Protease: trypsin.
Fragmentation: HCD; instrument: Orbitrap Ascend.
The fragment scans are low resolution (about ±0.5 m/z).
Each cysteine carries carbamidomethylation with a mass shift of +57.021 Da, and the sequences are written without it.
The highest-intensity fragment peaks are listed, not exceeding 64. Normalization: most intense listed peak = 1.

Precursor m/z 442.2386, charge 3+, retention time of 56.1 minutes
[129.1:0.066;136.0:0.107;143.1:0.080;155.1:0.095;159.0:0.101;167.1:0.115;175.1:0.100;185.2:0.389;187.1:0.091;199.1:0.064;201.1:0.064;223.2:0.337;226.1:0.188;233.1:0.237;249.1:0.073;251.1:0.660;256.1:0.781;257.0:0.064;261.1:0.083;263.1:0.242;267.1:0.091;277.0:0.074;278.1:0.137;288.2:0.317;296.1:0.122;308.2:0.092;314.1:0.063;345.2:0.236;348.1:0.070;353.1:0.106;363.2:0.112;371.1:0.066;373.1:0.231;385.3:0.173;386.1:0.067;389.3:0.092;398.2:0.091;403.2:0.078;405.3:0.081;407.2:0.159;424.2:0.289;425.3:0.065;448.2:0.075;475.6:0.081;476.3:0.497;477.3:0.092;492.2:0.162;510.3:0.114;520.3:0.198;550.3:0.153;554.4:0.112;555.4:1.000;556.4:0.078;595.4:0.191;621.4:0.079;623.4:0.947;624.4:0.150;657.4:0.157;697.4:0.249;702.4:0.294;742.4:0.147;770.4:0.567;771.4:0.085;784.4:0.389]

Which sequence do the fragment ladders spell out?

Precursor m/z 442.2386 at 3+ works out to 1323.694 Da neutral mass.

y-ion series, C-terminus onward, starting at 19.018 (water plus a proton):
y? 185.2: +166.2 = a gap of unknown composition
y? 314.1: +128.9 = E
y? 385.3: +71.2 = A
y? 555.4: +170.1 = a gap that may be A + V, or G + L/I (this step gives no order)
y? 702.4: +147.0 = F
From the last y ion to the intact peptide (MH+): 622.3 = a gap of unknown composition

Start at 1.007 (a proton) and follow the b series from the N-terminus:
b2 251.1: +250.1 = a gap that may be H + L/I, or S + Y (this step gives no order)
b3 348.1: +97.0 = P
b4 405.3: +57.2 = G
b5 476.3: +71.0 = A
b6 623.4: +147.1 = F
b7 770.4: +147.0 = F

These singly charged ions give only part of the sequence: [250.1 Da]PGAFF[170.1 Da]AE[166.2 Da].

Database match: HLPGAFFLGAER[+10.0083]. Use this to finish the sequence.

250.1 Da is HL, whose residues add up to 250.143.
170.1 Da is LG, whose residues add up to 170.106.
166.2 Da is R[+10.0083], whose residues add up to 166.109.
Its calculated mass is 1323.696 Da, and the precursor gives 1323.694.

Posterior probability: 99%
Ions assigned:
  185.2 y(1)
  314.1 y(2)
  385.3 y(3)
  555.4 y(5)
  702.4 y(6)
  251.1 b(2)
  348.1 b(3)
  405.3 b(4)
  476.3 b(5)
  623.4 b(6)
  770.4 b(7)
  223.2 a(2)
  477.3 b(5) isotope
  556.4 y(5) isotope
  624.4 b(6) isotope
  771.4 b(7) isotope